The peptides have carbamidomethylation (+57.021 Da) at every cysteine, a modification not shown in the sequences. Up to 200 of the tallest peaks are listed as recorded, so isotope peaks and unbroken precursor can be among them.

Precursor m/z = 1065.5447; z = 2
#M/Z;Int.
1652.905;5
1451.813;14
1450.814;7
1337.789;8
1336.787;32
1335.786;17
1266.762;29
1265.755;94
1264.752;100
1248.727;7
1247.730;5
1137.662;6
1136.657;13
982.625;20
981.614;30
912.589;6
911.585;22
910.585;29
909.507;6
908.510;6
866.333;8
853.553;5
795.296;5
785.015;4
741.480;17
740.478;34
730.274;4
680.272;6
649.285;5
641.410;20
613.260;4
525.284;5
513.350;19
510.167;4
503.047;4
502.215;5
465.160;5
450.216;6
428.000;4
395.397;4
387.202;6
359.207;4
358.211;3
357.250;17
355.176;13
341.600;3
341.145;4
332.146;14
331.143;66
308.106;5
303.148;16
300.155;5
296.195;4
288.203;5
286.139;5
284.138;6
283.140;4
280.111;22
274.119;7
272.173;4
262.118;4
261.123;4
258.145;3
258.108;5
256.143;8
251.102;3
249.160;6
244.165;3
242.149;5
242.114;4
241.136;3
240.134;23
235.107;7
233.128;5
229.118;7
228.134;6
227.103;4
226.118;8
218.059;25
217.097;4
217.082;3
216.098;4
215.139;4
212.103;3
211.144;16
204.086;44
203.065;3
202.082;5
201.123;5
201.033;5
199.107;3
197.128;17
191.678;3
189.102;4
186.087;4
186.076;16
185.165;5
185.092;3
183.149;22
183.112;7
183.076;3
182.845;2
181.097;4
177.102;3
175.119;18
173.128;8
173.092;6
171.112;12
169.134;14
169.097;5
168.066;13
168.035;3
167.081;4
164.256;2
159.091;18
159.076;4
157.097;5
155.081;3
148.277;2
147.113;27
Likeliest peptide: LGCFSDDAPWAGIVQRPLK
Posterior probability: 0.99
Modifications: only the fixed ones; Chemical formula: C96H148N26O27S; Theoretical neutral mass: 2129.0728 Da; Precursor error: +1.0 ppm; Explained intensity: 62%; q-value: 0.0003; Measured neutral mass: 2129.075 Da
Fragment ions: y1 (147.11) | imm(W) (159.09) | int. AP (169.10) | b2 (171.11) | int. PL-28 (183.15) | int. SD (203.07) | int. PL (211.14) | int. FS-18 (217.10) | int. GC (218.06) | int. VQ (228.13) | int. FS (235.11) | int. AGI (242.15) | int. PW-28 (256.14) | int. CF-28 (280.11) | int. PW (284.14) | a3 (303.15) | int. CF (308.11) | b3 (331.14) | b3 M+1 (332.15) | int. APW (355.18) | y3 (357.25) | int. FSDD (465.16) | int. CFSD (510.17) | y4 (513.35) | int. PWAGI (525.28) | y5 (641.41) | b6 (680.27) | y6 (740.48) | y6 M+1 (741.48) | b7 (795.30) | y7 (853.55) | b8 (866.33) | y8 (910.59) | y8 M+1 (911.59) | y8 M+2 (912.59) | y9 (981.61) | y9 M+1 (982.63) | y11-17 (1247.73) | y11-17 M+1 (1248.73) | y11 (1264.75) | y11 M+1 (1265.76) | y11 M+2 (1266.76) | y12 (1335.79) | y13 (1450.81)

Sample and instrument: The protease here was trypsin. Fragmentation was carried out by HCD, with Q Exactive as the instrument.